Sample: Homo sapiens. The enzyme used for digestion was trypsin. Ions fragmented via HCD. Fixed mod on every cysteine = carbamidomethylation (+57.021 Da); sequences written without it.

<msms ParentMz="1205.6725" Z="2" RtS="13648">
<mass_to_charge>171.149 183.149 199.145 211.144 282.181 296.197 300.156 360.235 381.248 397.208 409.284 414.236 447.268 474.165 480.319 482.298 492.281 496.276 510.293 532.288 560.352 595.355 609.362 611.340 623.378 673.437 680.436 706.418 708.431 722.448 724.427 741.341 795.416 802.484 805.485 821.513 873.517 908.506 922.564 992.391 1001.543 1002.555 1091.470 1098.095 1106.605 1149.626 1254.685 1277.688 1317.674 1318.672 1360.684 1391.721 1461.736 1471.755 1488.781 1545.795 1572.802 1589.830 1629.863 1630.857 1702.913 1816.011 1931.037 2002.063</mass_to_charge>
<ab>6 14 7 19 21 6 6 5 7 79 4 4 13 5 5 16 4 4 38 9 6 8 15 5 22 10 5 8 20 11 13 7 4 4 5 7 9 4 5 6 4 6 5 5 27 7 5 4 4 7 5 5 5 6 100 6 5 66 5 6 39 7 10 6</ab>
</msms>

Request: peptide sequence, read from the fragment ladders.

From precursor m/z 1205.6725 and charge 2+, the neutral mass comes to 2409.330 Da.

Reading from the C-terminal end, the y series starts at water plus a proton (19.018):
y 360.235: +341.217 = unidentified residues
y 447.268: +87.033 = S
y 560.352: +113.084 = L/I
y 673.437: +113.085 = L/I
y 802.484: +129.047 = E
y 873.517: +71.033 = A
y 1002.555: +129.038 = E
y 1149.626: +147.071 = F
y 1277.688: +128.062 = Q
y 1391.721: +114.033 = N
y 1488.781: +97.060 = P
y 1589.830: +101.049 = T
y 1702.913: +113.083 = L/I
y 1816.011: +113.098 = L/I
y 1931.037: +115.026 = D
y 2002.063: +71.026 = A
Whole peptide (MH+) minus the last y ion: 408.27 = unidentified residues

The b ladder begins at 1.007 (a proton) and is read from the N-terminus:
b2 199.145: +198.138 = possibly V + V
b3 296.197: +97.052 = P
b4 409.284: +113.087 = L/I
b5 480.319: +71.035 = A
b7 708.431: +228.112 = perhaps D + L/I, or E + V, or M + P (order unknown)
b8 821.513: +113.082 = L/I
b9 922.564: +101.051 = T

Sequence with mass gaps: <198.138>PLADLLTPNQFEAELLS<341.217>. Read L as L or I.

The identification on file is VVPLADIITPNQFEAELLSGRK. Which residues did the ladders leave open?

The gap of 198.138 is VV, calculated 198.137.
The gap of 341.217 is GRK, calculated 341.218.
Whole peptide: calculated 2409.327 Da, measured 2409.330.

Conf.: 99%
Marked peaks: {"1488.781": "y13", "397.208": "int(PLAD)", "1589.830": "y14", "1702.913": "y15", "510.293": "int(PLADI)", "1106.605": "y20++", "623.378": "int(PLADII)", "282.181": "int(PLA)", "708.431": "b7", "211.144": "int(PL)", "183.149": "int(PL-CO)", "447.268": "y4", "1931.037": "y17", "673.437": "y6", "873.517": "y8", "821.513": "b8", "381.248": "int(VPLA)", "1149.626": "y10", "1816.011": "y16", "199.145": "b2", "171.149": "a2", "560.352": "y5", "1471.755": "y13-NH3", "296.197": "b3", "1002.555": "y9", "2002.063": "y18", "300.156": "int(LAD)", "1391.721": "y12", "480.319": "b5", "360.235": "y3", "1572.802": "y14-NH3", "680.436": "a7", "922.564": "b9", "1098.095": "y20-NH3++", "795.416": "y14++", "409.284": "b4", "908.506": "y16++", "1001.543": "y18++", "1277.688": "y11", "802.484": "y7"}